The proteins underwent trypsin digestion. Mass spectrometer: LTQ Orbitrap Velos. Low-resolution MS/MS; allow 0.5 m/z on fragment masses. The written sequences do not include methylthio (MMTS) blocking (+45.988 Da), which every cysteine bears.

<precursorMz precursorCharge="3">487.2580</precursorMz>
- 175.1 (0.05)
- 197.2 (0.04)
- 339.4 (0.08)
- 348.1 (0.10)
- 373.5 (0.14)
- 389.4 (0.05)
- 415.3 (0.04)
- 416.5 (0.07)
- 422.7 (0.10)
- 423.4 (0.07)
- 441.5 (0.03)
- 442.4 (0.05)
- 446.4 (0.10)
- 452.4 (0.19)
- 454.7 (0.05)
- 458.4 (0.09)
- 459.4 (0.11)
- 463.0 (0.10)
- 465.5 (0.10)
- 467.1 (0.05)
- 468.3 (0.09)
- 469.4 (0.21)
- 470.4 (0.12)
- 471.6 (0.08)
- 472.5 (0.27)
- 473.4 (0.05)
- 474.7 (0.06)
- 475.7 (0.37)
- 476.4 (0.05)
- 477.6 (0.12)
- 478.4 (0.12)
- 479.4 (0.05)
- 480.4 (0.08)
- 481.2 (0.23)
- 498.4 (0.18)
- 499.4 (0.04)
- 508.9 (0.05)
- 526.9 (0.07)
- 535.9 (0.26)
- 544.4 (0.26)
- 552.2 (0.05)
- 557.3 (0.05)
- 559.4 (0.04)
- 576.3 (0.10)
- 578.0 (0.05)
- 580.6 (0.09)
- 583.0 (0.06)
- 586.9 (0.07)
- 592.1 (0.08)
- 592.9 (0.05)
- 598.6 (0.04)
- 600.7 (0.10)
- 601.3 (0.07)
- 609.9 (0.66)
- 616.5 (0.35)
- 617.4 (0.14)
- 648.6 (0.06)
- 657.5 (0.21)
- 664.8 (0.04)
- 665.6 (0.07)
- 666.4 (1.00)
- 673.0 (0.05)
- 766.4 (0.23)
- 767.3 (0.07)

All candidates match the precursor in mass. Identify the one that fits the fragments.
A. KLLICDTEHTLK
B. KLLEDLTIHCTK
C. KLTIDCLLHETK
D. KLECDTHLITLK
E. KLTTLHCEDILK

The answer is KLTTLHCEDILK, option E. Match counts for b and y ions: 7 for A, 3 for B, 5 for C, 6 for D and 13 for E.

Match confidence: very high, 99%
Fragment assignments: 766.4 y6; 452.4 y7^2; 508.9 y8^2; 559.4 y9^2; 609.9 y10^2; 666.4 y11^2; 557.3 b5; 348.1 b6^2; 544.4 b9^2; 592.1 b10-18^2; 373.5 y9^3 or y3; 657.5 b11^2 or y11-18^2; 767.3 y6 isotope